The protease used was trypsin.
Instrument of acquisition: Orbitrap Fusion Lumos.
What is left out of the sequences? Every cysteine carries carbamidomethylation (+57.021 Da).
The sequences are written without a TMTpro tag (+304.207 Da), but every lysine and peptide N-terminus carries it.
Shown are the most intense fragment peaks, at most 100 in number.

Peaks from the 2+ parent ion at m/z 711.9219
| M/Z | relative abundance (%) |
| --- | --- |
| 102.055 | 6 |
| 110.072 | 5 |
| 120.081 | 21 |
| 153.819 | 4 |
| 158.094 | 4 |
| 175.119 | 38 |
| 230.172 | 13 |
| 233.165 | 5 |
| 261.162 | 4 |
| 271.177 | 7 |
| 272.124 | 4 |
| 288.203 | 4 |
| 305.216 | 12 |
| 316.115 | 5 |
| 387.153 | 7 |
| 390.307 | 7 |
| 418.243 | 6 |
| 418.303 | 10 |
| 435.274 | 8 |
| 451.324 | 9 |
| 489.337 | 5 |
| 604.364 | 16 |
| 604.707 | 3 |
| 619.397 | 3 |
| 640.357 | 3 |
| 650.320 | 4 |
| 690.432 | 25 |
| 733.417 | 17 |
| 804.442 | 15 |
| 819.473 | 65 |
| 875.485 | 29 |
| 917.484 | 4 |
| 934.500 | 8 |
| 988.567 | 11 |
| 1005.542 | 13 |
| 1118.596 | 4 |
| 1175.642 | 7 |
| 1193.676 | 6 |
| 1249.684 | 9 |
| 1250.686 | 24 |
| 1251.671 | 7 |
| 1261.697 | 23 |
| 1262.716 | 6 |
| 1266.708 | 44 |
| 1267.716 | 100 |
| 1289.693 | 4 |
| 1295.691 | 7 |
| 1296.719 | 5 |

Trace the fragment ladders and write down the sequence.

The precursor at m/z 711.9219, charge 2+, has a neutral mass of 1421.829 Da.

Start at 19.018 (water plus a proton) and follow the y series from the C-terminus:
y1 175.119: +156.101 = R
y2 288.203: +113.084 = L/I
y3 435.274: +147.071 = F
y5 619.397: +184.123 = a gap (could be A + L/I, in either order)
y6 690.432: +71.035 = A
y7 819.473: +129.041 = E
y8 934.500: +115.027 = D
y9 1005.542: +71.042 = A
Subtract the last y ion from the whole peptide (MH+): 417.29 = L/I with the terminal +304.21

The b-ion series, read from the N-terminus, with a start of 1.007 (one proton):
b1 418.303: +417.296 = L/I with the terminal +304.21
b2 489.337: +71.034 = A
b3 604.364: +115.027 = D
b4 733.417: +129.053 = E
b5 804.442: +71.025 = A
b6 875.485: +71.043 = A
b7 988.567: +113.082 = L/I
Remaining mass between the last b ion and MH+ - H2O: 416.26 = a gap that this step does not resolve

LADEAALFLR matches; calculated mass 1421.820 Da. Caveat: nothing in these steps tells L from I.

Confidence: near certain, 99%
Annotation: 819.473 = y7, 175.119 = y1, 875.485 = b6, 690.432 = y6, 120.081 = Imm-F, 733.417 = b4, 604.364 = b3, 804.442 = b5, 1005.542 = y9, 305.216 = whole tag, 988.567 = b7, 418.303 = b1, 934.500 = y8, 435.274 = y3, 390.307 = a1, 271.177 = y2-NH3, 387.153 = int ADEA, 102.055 = Imm-E, 418.243 = y3-NH3, 233.165 = int LF-CO, 489.337 = b2, 316.115 = int ADE, 272.124 = int EAA, 917.484 = y8-NH3, 288.203 = y2, 261.162 = int LF, 158.094 = y1-NH3, 619.397 = y5